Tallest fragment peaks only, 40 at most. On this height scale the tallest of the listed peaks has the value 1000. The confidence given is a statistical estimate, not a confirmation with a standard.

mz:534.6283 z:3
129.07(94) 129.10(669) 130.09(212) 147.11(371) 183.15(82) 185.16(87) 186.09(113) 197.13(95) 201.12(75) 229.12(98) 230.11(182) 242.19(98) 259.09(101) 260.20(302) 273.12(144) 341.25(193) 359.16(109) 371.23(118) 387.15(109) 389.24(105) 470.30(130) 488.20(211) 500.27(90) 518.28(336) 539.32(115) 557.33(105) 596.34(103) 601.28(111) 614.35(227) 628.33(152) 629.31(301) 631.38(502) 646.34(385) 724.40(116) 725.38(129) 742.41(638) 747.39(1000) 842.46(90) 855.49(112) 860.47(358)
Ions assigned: 129.10 (y1-H2O), 130.09 (y1-NH3), 147.11 (y1), 186.09 (internal-GQ), 201.12 (internal-VE-CO), 229.12 (internal-VE), 230.11 (internal-TQ), 242.19 (b2), 259.09 (internal-EE), 260.20 (y2), 273.12 (internal-SGQ), 341.25 (b3), 359.16 (internal-TQE), 371.23 (y3-H2O), 387.15 (internal-QEE), 389.24 (y3), 470.30 (b4), 488.20 (internal-TQEE), 500.27 (y4-H2O), 518.28 (y4), 539.32 (b5-H2O), 557.33 (b5), 596.34 (b6-H2O), 614.35 (b6), 628.33 (y5-H2O), 629.31 (y5-NH3), 646.34 (y5), 724.40 (b7-H2O), 725.38 (b7-NH3), 742.41 (b7), 747.39 (y6), 842.46 (y7-H2O), 855.49 (b8), 860.47 (y7)
Top hit: KLVESGQLTQEEIK
Probability: 0.99
PTMs: none
Molecular formula: C69H120N18O25
Monoisotopic mass: 1600.8672 Da
Precursor error: -2.6 ppm
Backbone bonds with an ion: 12 of 13
Protein match: 2-oxoglutarate dehydrogenase, mitochondrial (AXG93_4188s1010, A0A176WDE6)
Residues: 551-564
Taxon: Marchantia polymorpha
Measured neutral mass: 1600.863 Da

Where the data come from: Sample origin: Marchantia polymorpha. Proteolysis was carried out with trypsin. Note that the data were acquired on Orbitrap Exploris 480 with HCD fragmentation.